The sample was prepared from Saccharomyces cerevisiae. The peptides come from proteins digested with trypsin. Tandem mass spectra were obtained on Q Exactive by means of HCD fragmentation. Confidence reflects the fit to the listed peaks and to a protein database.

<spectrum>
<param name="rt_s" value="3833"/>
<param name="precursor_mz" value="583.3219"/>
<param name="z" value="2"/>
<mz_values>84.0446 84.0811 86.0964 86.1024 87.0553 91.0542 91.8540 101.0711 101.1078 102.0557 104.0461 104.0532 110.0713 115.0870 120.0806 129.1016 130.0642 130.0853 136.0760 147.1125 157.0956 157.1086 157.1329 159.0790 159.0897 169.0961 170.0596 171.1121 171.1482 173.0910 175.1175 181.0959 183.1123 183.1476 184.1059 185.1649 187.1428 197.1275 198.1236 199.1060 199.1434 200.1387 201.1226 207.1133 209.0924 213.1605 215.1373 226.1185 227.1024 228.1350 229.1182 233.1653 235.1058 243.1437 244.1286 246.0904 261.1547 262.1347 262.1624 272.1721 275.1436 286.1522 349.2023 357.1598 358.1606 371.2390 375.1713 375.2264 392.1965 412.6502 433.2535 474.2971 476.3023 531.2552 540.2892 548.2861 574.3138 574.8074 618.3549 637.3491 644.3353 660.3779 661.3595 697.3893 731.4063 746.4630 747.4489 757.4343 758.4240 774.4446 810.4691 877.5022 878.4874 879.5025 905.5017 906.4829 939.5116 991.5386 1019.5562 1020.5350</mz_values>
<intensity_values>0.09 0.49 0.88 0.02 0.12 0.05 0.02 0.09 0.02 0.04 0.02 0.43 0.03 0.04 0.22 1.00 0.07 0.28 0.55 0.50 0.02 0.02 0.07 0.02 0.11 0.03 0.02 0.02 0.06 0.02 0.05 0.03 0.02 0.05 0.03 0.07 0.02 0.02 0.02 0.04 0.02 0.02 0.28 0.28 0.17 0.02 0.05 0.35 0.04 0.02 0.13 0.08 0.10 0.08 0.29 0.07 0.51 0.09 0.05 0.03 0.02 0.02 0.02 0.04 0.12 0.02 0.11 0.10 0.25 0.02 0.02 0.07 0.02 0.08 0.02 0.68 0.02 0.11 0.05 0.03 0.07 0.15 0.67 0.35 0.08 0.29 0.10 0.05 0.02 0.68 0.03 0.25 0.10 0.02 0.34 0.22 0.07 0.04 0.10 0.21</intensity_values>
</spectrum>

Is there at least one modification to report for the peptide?
None to report.

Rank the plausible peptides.
RYLDLIMNK
Reliability: near certain, 99%

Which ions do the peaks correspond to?
84.0811: immonium K-NH3, 86.0964: immonium L/I, 87.0553: immonium N, 101.1078: immonium K, 104.0532: immonium M, 129.1016: y1-H2O, 130.0853: y1-NH3, 136.0760: immonium Y, 147.1125: y1, 201.1226: int. LD-CO, 229.1182: int. LD, 243.1437: y2-H2O, 244.1286: y2-NH3, 246.0904: int. MN, 261.1547: y2, 375.1713: y3-NH3, 392.1965: y3, 433.2535: b3, 531.2552: b4-NH3, 548.2861: b4, 574.3138: prec-H2O(2+), 574.8074: prec-NH3(2+), 618.3549: y5, 644.3353: b5-NH3, 661.3595: b5, 757.4343: b6-NH3, 774.4446: b6, 905.5017: b7, 991.5386: y8-H2O

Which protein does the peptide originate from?
Lysine--tRNA ligase, cytoplasmic (KRS1, P15180), residues 233 to 241.

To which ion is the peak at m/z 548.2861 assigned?
The peak at m/z 548.2861 is the ion b4, which here means the first 4 residues (RYLD), charge 1+.

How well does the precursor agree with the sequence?
theoretical_mz=583.3235; error=-2.8 ppm.